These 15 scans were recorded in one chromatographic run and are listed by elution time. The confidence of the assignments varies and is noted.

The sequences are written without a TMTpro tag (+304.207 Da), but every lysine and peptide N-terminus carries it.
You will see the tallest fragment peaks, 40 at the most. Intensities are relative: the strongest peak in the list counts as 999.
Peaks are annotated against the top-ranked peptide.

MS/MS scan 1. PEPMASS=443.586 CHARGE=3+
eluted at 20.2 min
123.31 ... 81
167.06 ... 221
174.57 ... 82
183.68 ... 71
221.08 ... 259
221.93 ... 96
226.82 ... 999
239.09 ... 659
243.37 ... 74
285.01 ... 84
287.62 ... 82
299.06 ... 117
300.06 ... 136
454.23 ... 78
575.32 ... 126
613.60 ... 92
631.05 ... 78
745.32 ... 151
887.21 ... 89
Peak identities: no ion series assigned
Interpretation: unassigned

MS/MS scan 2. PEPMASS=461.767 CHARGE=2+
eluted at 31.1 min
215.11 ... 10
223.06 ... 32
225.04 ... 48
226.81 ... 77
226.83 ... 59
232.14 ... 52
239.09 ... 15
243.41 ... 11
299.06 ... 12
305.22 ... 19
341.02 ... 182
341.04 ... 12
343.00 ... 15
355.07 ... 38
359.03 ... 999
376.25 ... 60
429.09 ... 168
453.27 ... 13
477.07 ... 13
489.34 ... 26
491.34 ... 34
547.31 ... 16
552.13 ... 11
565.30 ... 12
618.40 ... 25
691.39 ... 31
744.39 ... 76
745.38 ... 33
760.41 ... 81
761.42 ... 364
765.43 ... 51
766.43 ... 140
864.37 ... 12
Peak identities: no ion series assigned
Interpretation: unknown

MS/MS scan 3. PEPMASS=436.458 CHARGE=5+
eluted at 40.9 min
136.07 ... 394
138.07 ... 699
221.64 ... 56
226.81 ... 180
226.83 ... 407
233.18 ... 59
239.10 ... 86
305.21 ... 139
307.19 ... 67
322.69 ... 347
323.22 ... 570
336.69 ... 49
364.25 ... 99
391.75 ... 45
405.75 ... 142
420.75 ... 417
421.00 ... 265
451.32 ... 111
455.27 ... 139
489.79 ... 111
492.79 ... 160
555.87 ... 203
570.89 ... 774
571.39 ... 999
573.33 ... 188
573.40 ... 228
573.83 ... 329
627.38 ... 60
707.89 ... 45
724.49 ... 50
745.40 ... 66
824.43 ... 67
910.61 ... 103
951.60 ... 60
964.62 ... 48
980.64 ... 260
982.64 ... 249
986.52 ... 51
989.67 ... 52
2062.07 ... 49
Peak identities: no ion series assigned
Interpretation: unassigned

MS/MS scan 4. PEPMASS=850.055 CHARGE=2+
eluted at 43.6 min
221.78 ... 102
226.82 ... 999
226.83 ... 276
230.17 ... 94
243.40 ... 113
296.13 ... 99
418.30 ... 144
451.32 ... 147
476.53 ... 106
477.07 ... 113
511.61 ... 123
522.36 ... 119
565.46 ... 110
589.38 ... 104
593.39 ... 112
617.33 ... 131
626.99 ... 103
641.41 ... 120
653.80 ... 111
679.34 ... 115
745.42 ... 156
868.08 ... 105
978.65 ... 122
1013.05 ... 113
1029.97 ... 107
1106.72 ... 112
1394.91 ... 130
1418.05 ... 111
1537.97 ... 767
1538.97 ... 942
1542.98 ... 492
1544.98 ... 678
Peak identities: 418.30 [b1] | 451.32 [y1] | 522.36 [y2] | 589.38 [b5^2] | 593.39 [y3] | 641.41 [y6^2] | 978.65 [b3] | 1106.72 [b4]
Interpretation: LKQQAAK, 90%
PTMs: only the fixed ones
Monoisotopic mass: 1698.0974 Da
Explained intensity: 14%
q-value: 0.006

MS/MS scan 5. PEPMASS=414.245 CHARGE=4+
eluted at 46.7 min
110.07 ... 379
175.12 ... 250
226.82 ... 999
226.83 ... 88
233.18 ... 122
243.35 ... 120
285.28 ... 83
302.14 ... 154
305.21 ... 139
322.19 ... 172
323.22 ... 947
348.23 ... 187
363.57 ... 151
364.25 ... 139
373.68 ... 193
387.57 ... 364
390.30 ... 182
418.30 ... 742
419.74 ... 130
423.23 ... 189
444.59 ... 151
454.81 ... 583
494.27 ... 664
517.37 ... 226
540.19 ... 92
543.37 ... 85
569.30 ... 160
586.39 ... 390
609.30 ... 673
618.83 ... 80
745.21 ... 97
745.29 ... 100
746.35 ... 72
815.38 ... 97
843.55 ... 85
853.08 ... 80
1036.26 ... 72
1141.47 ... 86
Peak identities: no ion series assigned
Interpretation: unknown

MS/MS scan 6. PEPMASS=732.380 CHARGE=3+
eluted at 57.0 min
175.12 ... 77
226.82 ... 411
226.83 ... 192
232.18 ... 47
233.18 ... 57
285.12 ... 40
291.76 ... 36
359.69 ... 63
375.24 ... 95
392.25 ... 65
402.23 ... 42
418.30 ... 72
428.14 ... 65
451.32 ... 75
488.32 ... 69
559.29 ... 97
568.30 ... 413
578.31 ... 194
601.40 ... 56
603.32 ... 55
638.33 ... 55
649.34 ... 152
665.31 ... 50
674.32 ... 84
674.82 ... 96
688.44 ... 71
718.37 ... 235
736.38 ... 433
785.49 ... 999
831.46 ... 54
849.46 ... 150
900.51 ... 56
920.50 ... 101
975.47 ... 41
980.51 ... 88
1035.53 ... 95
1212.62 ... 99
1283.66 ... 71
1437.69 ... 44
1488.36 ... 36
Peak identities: no ion series assigned
Interpretation: none found

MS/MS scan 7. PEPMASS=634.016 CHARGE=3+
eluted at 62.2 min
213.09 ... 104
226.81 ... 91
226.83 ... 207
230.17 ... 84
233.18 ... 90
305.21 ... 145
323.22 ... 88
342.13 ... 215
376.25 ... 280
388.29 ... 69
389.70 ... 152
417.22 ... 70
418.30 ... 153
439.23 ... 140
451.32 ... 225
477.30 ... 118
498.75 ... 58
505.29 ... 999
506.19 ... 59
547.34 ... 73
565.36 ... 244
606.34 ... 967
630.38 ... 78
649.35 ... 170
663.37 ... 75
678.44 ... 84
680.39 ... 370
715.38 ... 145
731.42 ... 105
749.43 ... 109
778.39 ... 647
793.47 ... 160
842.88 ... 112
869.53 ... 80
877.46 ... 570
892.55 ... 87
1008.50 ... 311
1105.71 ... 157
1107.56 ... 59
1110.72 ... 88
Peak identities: 305.21 [tag ion] | 451.32 [y1] | 565.36 [y2] | 649.35 [b3] | 663.37 [y3-17] | 680.39 [y3] | 778.39 [b4] | 793.47 [y4] | 877.46 [b5] | 1008.50 [b6] | 1107.56 [b7]
Interpretation: TNEEVMVIDNK, 99%
PTMs: only the fixed ones
Monoisotopic mass: 1899.0269 Da
Explained intensity: 37%
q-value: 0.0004

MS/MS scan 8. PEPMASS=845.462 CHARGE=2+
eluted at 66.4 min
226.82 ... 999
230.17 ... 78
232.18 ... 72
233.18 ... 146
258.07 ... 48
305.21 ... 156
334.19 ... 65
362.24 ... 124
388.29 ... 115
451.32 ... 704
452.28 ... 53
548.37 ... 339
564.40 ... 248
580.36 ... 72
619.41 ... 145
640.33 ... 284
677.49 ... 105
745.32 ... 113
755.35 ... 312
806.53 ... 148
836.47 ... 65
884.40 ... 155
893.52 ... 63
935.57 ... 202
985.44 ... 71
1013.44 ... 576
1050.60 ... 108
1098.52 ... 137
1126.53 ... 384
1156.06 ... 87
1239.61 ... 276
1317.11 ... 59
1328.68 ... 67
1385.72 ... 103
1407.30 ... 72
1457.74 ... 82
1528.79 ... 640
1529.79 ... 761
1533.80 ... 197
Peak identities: no ion series assigned
Interpretation: unidentified

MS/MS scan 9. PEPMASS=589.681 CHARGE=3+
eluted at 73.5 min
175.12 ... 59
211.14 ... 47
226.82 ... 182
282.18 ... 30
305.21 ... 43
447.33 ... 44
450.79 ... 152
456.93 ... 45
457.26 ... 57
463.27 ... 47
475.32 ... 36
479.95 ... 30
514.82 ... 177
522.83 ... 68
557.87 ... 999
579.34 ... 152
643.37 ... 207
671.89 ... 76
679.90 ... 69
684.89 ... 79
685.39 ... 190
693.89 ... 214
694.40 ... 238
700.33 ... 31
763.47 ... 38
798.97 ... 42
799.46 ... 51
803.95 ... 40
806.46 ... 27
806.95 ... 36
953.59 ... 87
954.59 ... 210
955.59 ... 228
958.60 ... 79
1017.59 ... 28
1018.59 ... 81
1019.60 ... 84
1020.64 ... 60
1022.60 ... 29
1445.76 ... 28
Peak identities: no ion series assigned
Interpretation: unidentified

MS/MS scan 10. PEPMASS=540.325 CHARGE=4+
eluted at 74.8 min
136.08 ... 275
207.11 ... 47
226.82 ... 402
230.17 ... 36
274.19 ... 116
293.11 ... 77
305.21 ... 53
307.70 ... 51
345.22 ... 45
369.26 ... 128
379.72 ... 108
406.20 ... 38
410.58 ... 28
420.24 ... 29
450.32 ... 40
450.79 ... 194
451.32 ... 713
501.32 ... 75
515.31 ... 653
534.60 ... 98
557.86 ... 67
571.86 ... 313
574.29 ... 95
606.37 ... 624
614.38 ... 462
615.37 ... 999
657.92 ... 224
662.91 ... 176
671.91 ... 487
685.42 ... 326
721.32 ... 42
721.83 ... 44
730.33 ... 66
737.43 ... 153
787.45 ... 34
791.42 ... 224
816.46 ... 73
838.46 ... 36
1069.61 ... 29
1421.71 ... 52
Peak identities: 136.08 [imm(Y)] | 293.11 [int(YE)] | 305.21 [tag ion] | 307.70 [y2^2] | 369.26 [b1^2] | 406.20 [int(YEI)] | 450.79 [b2^2] | 451.32 [y1] | 515.31 [b3^2] | 571.86 [b4^2] | 606.37 [b5-18^2] | 614.38 [y2] | 615.37 [b5^2] | 662.91 [b6-18^2] | 671.91 [b6^2] | 685.42 [y3] | 737.43 [b7^2] | 816.46 [y4]
Interpretation: KYEISLMAYK, 99%
PTMs: only the fixed ones
Monoisotopic mass: 2157.2689 Da
Explained intensity: 75%
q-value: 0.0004

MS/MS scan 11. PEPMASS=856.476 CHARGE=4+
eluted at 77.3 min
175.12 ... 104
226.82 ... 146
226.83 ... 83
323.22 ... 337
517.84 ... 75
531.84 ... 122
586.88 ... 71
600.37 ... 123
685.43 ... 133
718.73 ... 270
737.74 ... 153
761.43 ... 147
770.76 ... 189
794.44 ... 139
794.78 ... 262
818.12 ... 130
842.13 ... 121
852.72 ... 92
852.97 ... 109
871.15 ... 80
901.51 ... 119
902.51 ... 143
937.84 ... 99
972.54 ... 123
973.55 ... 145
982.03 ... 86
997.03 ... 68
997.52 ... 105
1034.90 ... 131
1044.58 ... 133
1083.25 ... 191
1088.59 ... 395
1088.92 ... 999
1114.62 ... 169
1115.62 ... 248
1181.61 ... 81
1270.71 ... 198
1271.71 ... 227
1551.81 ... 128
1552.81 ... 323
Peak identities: no ion series assigned
Interpretation: unassigned

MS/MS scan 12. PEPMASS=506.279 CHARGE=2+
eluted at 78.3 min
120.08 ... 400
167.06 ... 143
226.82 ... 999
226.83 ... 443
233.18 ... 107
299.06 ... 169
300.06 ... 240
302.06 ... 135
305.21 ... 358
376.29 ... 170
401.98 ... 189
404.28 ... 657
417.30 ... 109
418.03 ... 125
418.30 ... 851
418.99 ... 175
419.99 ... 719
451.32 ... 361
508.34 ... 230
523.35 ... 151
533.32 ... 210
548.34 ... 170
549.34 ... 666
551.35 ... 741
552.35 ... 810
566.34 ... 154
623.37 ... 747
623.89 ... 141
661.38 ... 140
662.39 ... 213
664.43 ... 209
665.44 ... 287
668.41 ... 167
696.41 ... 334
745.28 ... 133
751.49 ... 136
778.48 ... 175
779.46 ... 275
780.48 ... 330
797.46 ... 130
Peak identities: no ion series assigned
Interpretation: no confident match

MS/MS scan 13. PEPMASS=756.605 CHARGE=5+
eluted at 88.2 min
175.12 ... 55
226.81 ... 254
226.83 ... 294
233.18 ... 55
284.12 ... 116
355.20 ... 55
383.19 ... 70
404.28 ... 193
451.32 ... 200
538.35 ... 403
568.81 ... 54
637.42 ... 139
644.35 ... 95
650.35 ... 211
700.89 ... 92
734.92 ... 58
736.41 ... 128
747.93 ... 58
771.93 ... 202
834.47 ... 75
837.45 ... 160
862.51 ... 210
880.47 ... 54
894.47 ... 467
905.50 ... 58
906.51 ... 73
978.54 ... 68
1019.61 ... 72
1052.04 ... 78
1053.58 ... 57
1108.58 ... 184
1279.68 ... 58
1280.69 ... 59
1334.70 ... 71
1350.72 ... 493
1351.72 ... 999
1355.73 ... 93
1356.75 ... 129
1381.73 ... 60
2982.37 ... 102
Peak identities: 284.12 [int(PAD)] | 383.19 [int(PADV)] | 451.32 [y1] | 538.35 [y2] | 637.42 [y3] | 644.35 [b9^2] | 700.89 [b10^2] | 736.41 [b11^2] | 771.93 [b12^2] | 837.45 [b13^2] | 894.47 [b14^2] | 1019.61 [y7] | 1052.04 [b17^2] | 1108.58 [b18^2]
Interpretation: TFAQDVALHIAAMNPM[Oxidation]AISSEQIPADVVSK, 90%
PTMs: oxidation on M16
Monoisotopic mass: 3777.9931 Da
Explained intensity: 38%
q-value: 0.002
Probably co-isolated: VMDLAAFTLAR, charge 2, m/z 756.43; its peaks: 175.12 [y1] | 650.35 [b3] | 834.47 [b5] | 862.51 [y8] | 905.50 [b6]

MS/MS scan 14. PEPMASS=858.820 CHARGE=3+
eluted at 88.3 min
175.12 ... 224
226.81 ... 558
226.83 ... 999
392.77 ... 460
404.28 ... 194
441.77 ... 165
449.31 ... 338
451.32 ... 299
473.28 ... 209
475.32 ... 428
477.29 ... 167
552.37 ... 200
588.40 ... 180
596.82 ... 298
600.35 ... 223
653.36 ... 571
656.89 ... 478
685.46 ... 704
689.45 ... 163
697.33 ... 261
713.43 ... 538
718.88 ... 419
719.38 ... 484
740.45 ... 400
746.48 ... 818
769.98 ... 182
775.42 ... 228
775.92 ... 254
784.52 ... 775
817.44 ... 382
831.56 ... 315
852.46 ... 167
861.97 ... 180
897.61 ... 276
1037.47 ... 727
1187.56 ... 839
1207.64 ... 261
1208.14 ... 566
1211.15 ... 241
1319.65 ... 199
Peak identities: 451.32 [y1] | 552.37 [y2] | 596.82 [b8^2] | 653.36 [b9^2] | 718.88 [b10^2] | 719.38 [b10^2 M+1] | 740.45 [y4] | 775.42 [b11^2] | 775.92 [b11^2 M+1] | 852.46 [b13-18^2]
Interpretation: RDGYEGPILMLTALSTTK, 90%
PTMs: only the fixed ones
Monoisotopic mass: 2573.4384 Da
Explained intensity: 22%
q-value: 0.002

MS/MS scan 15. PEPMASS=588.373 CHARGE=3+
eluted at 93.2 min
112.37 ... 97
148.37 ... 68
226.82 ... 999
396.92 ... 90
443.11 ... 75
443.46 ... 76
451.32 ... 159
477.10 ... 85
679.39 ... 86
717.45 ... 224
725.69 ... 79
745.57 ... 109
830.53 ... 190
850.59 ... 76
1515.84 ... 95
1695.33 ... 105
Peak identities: no ion series assigned
Interpretation: not identified

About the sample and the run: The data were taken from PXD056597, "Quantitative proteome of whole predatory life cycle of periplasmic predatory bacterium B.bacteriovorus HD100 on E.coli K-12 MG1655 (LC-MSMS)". In terms of species, the sample is from Bdellovibrio bacteriovorus HD100. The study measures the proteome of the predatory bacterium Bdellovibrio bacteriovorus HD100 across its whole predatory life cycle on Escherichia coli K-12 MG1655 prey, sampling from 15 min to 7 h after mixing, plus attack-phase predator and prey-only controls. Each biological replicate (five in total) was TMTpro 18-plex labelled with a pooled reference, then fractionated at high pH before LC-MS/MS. Sample details: strain: HD100 and K-12 MG1655; material: cell pellet; genotype: wild type; medium: Ca/HEPES buffer. Proteins were proteolysed with trypsin. Acquisition was done on Orbitrap Fusion Lumos.